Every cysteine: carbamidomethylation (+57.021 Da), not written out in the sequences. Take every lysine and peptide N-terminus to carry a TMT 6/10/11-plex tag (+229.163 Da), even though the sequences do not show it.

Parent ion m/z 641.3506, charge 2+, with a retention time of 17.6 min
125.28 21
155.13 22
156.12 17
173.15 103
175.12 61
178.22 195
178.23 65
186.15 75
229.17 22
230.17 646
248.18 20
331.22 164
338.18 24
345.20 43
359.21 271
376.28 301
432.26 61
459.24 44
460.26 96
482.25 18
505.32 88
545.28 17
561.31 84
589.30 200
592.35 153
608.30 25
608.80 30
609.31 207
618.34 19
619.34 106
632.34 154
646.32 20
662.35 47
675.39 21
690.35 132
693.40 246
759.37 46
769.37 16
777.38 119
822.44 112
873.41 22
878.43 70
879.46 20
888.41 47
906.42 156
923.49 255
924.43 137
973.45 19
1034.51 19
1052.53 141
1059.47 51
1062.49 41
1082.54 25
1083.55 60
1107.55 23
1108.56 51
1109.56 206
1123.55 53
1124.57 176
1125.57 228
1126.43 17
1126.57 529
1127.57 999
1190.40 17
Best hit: ETETSEK
P(correct): 0.99
Lower-ranked matches: none found
Modifications: only the fixed ones
Molecular formula: C48[13C]8H94N10[15N]2O21
Observed mass: 1280.687 Da
Order not fixed by the main ion series: none
Annotation: {"376.28": "y1", "505.32": "y2", "592.35": "y3", "693.40": "y4", "822.44": "y5", "923.49": "y6", "359.21": "b1", "460.26": "b2", "589.30": "b3", "690.35": "b4", "777.38": "b5", "906.42": "b6", "675.39": "y4-18", "759.37": "b5-18", "888.41": "b6-18", "331.22": "a1", "432.26": "a2", "561.31": "a3", "662.35": "a4", "878.43": "a6", "632.34": "precursor-18^2", "230.17": "cleaved tag"}

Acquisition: This sample is of Rattus norvegicus origin. Heated tissue or blood lysates processed with modified SP3, trypsin digestion, TMT10 labelling; shotgun LC-MS/MS on Q Exactive and Orbitrap Fusion Lumos. The protease here was trypsin. The method of fragmentation was HCD.